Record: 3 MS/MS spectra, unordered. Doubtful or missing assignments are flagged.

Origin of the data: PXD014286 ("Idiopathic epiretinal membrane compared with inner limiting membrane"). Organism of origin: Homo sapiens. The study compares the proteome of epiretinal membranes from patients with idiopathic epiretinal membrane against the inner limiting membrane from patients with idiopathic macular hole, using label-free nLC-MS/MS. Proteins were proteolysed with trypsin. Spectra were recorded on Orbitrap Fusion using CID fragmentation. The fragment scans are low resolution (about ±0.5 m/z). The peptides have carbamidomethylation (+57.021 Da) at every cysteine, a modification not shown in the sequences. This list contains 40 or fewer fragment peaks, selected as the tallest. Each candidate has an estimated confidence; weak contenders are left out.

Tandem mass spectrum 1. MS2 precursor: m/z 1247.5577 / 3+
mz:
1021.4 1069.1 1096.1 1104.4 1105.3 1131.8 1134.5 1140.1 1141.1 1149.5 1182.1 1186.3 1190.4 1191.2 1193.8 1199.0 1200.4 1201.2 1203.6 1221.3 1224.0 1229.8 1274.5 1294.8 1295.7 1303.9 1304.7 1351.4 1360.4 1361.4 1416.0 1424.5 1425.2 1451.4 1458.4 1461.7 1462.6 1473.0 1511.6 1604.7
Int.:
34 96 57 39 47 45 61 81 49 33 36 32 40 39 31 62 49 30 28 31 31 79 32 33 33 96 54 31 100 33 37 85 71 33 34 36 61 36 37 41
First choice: AACEQLHQQQQQ(deam)QQEETAAATLLLQGEEEGEED
Reliability: very weak
Not ruled out: AACEQLHQQQQ(deam)QQQEETAAATLLLQGEEEGEED (very weak); AACEQLHQQQQQQQEETAAATLLLQGEEEGEED isolated at M+1 (very weak); AACEQLHQQQ(deam)QQQQEETAAATLLLQGEEEGEED (very weak)
Neutral mass: 3739.651 Da
Interpreted peaks under the best match:
1021.4	y9
1134.5	y10
1461.7	y13
1105.3	b19^2

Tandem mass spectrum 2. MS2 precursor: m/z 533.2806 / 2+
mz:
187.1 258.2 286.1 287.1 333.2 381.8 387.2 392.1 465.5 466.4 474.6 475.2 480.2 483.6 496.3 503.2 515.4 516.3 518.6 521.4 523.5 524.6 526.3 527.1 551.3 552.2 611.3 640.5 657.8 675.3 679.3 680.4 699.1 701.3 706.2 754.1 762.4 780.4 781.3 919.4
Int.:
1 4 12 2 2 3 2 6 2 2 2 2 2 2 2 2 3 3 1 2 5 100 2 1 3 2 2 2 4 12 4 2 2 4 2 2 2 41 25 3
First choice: VWTQAFWK
Reliability: very strong
Not ruled out: none close
Modified residues: none
Protein: Aquaporin-4 (AQP4, P55087)
Neutral mass: 1064.547 Da
Order not shown by the fragments: V1-W2
Interpreted peaks:
333.2	y2
480.2	y3
551.3	y4
679.3	y5
780.4	y6
286.1	b2
387.2	b3
515.4	b4
919.4	b7
258.2	a2
524.6	p-H2O^2
680.4	y5 iso1
781.3	y6 iso1

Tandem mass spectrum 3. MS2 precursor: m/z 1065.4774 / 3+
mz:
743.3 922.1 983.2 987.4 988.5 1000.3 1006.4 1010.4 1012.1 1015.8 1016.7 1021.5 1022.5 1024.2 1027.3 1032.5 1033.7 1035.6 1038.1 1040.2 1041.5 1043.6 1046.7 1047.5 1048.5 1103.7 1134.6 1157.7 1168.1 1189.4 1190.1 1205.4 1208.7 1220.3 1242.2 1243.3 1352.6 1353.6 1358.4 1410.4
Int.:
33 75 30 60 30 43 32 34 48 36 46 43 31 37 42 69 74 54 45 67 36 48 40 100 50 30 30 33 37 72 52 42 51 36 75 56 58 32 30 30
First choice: GGSSSGGGYGSGGGGSSSVKGSSGEAFGSSVTFSFR isolated at M+2
Reliability: weak
Not ruled out: none close
Neutral mass: 3193.410 Da (M+2 peak)
Interpreted peaks:
987.4	y9
1134.6	y10
1242.2	y27^2
1103.7	b27^2
988.5	y9 iso1